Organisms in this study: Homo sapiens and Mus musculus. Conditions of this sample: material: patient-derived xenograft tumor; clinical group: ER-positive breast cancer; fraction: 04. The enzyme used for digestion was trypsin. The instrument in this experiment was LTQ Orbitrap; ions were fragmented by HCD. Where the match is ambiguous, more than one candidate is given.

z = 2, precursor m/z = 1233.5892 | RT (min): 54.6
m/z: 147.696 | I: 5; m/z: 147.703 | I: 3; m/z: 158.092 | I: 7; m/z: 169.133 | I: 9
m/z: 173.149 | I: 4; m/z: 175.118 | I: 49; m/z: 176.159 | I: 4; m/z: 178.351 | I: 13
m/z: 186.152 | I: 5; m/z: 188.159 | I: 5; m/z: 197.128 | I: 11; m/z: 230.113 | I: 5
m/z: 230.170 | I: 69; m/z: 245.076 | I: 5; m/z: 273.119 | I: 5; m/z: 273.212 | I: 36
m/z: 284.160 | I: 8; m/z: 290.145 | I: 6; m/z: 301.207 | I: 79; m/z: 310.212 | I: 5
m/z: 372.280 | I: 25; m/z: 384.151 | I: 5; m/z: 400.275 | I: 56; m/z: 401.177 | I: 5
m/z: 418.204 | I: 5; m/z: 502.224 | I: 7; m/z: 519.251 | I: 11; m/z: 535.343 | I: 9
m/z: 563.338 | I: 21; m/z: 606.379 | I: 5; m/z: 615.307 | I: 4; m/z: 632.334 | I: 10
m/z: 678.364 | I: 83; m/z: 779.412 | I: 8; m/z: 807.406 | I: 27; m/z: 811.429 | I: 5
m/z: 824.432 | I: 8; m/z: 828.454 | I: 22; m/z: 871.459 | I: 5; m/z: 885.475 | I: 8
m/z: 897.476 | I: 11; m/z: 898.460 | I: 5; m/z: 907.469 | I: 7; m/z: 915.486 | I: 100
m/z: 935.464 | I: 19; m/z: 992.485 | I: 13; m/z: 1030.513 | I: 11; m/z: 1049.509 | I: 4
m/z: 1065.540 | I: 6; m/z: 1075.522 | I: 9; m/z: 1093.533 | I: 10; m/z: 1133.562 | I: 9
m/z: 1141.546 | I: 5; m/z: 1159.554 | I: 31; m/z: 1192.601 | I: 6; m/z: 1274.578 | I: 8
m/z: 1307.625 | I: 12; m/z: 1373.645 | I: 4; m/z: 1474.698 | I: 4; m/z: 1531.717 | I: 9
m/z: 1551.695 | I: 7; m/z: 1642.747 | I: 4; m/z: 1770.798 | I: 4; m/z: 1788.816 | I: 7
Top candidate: [TMT6plex]-AVYDEQGTVDEDSPVLTQDR [very strong]
Modifications: a TMT 6/10/11-plex tag on the N-terminus; Calculated monoisotopic mass: 2465.1761 Da; Species: Homo sapiens; Precursor neutral mass: 2465.164 Da; Order taken from the database: P14-V15
Identified fragments: 175.118 -> y1, 290.145 -> y2, 418.204 -> y3, 519.251 -> y4, 632.334 -> y5, 828.454 -> y7, 915.486 -> y8, 1030.513 -> y9, 1159.554 -> y10, 1274.578 -> y11, 1373.645 -> y12, 1474.698 -> y13, 1531.717 -> y14, 1788.816 -> y16, 301.207 -> b1, 400.275 -> b2, 563.338 -> b3, 678.364 -> b4, 807.406 -> b5, 935.464 -> b6, 992.485 -> b7, 1093.533 -> b8, 1192.601 -> b9, 1307.625 -> b10, 1551.695 -> b12, 158.092 -> y1-NH3, 273.119 -> y2-NH3, 401.177 -> y3-NH3, 502.224 -> y4-NH3, 615.307 -> y5-NH3, 811.429 -> y7-NH3, 897.476 -> y8-H2O, 898.460 -> y8-NH3, 1141.546 -> y10-H2O, 1642.747 -> y15-NH3, 1770.798 -> y16-H2O, 1075.522 -> b8-H2O, 273.212 -> a1, 372.280 -> a2, 535.343 -> a3, 779.412 -> a5, 907.469 -> a6, 1065.540 -> a8, 169.133 -> int. PV-CO, 197.128 -> int. PV, 230.113 -> int. TQ, 245.076 -> int. DE, 284.160 -> int. SPV, 310.212 -> int. PVL, 230.170 -> cleaved tag